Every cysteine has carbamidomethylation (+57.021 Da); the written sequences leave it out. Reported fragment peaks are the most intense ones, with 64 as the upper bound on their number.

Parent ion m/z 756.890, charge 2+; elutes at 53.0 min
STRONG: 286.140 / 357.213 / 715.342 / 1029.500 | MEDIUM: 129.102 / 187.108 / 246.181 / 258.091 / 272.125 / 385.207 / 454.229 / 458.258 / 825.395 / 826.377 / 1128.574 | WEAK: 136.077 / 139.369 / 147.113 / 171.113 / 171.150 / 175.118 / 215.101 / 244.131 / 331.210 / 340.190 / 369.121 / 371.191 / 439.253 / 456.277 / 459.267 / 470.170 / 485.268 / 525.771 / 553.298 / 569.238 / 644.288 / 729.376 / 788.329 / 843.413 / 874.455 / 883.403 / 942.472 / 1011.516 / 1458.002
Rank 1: LGDVVSVQPCPDVK
Est. probability: 99%
Molecular formula: C65H109N17O22S
Bonds covered: 10 of 13
Observed mass: 1511.765 Da
Labelled peaks:
129.102 y1-H2O
147.113 y1
171.113 b2
187.108 int(VS)
215.101 int(DV)
246.181 y2
258.091 int(PC)
272.125 int(GDV)
286.140 b3
357.213 a4
371.191 int(GDVV)
385.207 b4
458.258 y4
470.170 int(PCPD)
553.298 b6-H2O
569.238 int(PCPDV)
715.342 y6
825.395 y7-H2O
826.377 y7-NH3
843.413 y7
942.472 y8
1029.500 y9
1128.574 y10

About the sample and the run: The protease used was trypsin. Measured on Q Exactive HF.